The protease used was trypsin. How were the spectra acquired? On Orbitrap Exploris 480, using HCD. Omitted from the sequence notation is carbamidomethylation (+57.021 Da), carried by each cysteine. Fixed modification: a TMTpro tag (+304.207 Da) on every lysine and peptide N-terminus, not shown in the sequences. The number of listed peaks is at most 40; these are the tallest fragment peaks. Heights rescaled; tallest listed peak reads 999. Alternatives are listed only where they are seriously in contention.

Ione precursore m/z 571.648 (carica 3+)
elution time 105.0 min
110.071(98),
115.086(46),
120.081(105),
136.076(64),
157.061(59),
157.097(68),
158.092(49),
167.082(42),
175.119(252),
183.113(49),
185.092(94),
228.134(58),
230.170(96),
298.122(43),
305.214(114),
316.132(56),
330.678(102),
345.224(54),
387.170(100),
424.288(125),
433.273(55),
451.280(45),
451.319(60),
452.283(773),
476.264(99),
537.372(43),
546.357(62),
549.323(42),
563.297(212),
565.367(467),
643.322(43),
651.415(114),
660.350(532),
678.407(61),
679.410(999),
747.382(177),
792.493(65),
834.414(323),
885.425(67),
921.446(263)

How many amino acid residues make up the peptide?
It has 13 residues.

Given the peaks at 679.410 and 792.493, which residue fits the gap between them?
gap=113.083; residue=leucine or isoleucine (L/I); residue mass=113.084

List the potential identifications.
FLNLSSSPSMAVR
Estimated probability: 99%

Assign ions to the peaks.
| m/z | ion |
|---|---|
| 679.41 | b3 |
| 452.28 | b1 |
| 660.35 | y6 |
| 565.37 | b2 |
| 834.41 | y8 |
| 921.45 | y9 |
| 175.12 | y1 |
| 563.30 | y5 |
| 747.38 | y7 |
| 424.29 | a1 |
| 651.42 | a3 |
| 305.21 | cleaved tag |
| 120.08 | Imm-F |
| 330.68 | y6^2+ |
| 387.17 | int PSMA |
| 476.26 | y4 |
| 185.09 | int SP |
| 157.10 | int SP-CO |
| 792.49 | b4 |
| 228.13 | int LN |
| 316.13 | int PSM |
| 345.22 | y3 |
| 158.09 | y1-NH3 |
| 537.37 | a2 |
| 298.12 | int PSM-H2O |
| 643.32 | y6-NH3 |
| 167.08 | int SP-H2O |

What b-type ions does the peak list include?
b1, b2, b3 and b4.